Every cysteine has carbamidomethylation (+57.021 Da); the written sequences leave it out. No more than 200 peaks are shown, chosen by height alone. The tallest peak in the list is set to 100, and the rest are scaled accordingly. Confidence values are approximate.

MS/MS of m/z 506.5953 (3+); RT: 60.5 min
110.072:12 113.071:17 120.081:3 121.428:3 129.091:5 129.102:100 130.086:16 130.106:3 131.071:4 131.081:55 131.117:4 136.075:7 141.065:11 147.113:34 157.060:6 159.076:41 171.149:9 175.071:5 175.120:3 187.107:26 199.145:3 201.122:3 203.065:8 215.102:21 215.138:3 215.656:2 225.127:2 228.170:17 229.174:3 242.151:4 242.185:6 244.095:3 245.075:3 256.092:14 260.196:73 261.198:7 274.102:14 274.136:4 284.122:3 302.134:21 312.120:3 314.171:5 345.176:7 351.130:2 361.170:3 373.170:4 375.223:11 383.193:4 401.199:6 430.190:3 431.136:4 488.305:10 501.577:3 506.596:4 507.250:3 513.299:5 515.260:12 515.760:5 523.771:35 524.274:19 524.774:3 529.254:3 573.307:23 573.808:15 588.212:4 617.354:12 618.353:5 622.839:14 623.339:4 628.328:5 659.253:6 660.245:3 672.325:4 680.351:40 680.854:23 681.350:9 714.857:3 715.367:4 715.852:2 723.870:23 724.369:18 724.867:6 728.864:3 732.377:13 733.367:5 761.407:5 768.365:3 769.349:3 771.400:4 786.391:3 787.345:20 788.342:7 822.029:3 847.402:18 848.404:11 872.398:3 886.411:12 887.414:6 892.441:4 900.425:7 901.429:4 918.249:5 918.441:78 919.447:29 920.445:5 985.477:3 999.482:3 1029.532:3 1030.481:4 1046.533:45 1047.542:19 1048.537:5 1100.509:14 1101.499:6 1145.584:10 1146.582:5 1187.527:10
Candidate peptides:
1. ASDVVKADDELDLK 99%
Modifications: none | Monoisotopic mass: 1516.7621 Da | Error: +1.3 ppm | Intensity explained: 79% | Bond coverage: 13 of 13 | Protein: 30S ribosomal protein S1 (rpsA, A0ABN3ZBF6) | Protein positions: 57-70 | Taxon: Bacillus atrophaeus | Neutral mass: 1516.764 Da | Residues the ladder does not order: none
Annotation: 129.102 y1-H2O, 130.086 y1-NH3, 130.106 y1-H2O+i, 131.081 a2, 141.065 b2-H2O, 147.113 y1, 159.076 b2, 171.149 int(VV-CO), 175.071 int(SD-CO), 187.107 int(DV-CO), 199.145 int(VV), 203.065 int(SD), 215.102 int(DV), 228.170 int(VK), 229.174 int(VK)+i, 242.185 y2-H2O, 245.075 int(DE), 256.092 b3-H2O, 260.196 y2, 261.198 y2+i, 274.102 b3, 284.122 int(SDV-H2O), 302.134 int(SDV), 314.171 int(DVV), 345.176 a4, 373.170 b4, 375.223 y3, 401.199 int(SDVV), 430.190 int(KADD), 488.305 y4, 506.596 precursor(3+), 515.260 y9-NH3(2+), 515.760 y9-NH3(2+)+i, 523.771 y9(2+), 524.274 y9(2+)+i, 524.774 y9(2+)+2i, 573.307 y10(2+), 573.808 y10(2+)+i, 617.354 y5, 618.353 y5+i, 622.839 y11(2+), 623.339 y11(2+)+i, 680.351 y12(2+), 680.854 y12(2+)+i, 681.350 y12(2+)+2i, 714.857 y13-H2O(2+), 723.870 y13(2+), 724.369 y13(2+)+i, 724.867 y13(2+)+2i, 732.377 y6, 786.391 b8, 847.402 y7, 848.404 y7+i, 900.425 y8-H2O, 901.429 y8-H2O+i, 918.441 y8, 919.447 y8+i, 920.445 y8+2i, 1046.533 y9, 1047.542 y9+i, 1048.537 y9+2i

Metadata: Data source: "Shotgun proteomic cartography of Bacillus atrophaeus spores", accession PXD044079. Organism: Bacillus atrophaeus ATCC 9372. Shotgun proteomics was used to catalogue the proteome of Bacillus atrophaeus spores, a biological indicator used to test decontamination procedures. Four spore protein samples were analysed. Experimental condition: strain: ATCC 9372; material: spores; extract: SDS-PAGE single band, trypsin digest. Protease: trypsin. Mass spectrometer: Q Exactive HF.